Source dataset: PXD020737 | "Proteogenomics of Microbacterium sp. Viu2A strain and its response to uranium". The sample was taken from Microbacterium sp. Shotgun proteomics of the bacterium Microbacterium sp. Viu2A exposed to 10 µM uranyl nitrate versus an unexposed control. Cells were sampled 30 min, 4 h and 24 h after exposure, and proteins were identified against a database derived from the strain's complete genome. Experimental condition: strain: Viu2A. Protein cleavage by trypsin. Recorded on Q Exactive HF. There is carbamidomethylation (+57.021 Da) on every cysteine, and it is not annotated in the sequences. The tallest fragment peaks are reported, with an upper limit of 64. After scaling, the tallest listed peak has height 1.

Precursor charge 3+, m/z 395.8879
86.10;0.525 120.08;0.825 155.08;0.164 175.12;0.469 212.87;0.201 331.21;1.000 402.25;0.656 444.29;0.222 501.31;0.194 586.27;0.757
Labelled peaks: y1 = 175.12 | y4 = 402.25 | y5 = 501.31 | b5 = 586.27
Suggested sequence: ARGWDVVGVAR - fairly confident, 90%
Molecular formula: C52H84N18O14; Mass error: +0.4 ppm; Explained intensity: 41%; Cleavages seen: 4 of 10; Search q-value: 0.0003; Measured neutral mass: 1184.642 Da; Residues the ladder does not order: A1-D5, G8-A10